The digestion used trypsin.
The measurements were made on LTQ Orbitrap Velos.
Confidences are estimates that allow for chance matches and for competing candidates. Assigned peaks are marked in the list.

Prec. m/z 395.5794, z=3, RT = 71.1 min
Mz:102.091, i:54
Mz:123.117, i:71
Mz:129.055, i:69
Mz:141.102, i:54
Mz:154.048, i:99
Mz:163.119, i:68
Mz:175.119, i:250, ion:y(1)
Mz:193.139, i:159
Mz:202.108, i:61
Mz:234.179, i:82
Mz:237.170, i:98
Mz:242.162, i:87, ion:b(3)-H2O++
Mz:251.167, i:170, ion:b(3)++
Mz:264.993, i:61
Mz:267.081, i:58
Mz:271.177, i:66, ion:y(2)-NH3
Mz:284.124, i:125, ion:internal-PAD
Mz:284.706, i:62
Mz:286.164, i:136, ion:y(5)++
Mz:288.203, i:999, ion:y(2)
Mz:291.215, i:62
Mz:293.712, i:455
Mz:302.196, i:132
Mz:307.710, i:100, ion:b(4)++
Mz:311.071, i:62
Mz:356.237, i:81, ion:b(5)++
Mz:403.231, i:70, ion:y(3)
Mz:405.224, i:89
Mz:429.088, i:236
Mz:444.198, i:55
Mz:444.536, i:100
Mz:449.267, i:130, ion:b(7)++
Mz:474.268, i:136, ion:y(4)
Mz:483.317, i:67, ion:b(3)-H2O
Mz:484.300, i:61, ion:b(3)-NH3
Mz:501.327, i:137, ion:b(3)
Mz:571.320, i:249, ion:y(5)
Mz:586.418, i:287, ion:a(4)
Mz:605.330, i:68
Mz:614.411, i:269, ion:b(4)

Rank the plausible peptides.
[iTRAQ4plex]-RLSLPADIR
Confidence in the match: firm

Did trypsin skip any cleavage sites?
Total missed: 1 (after R1).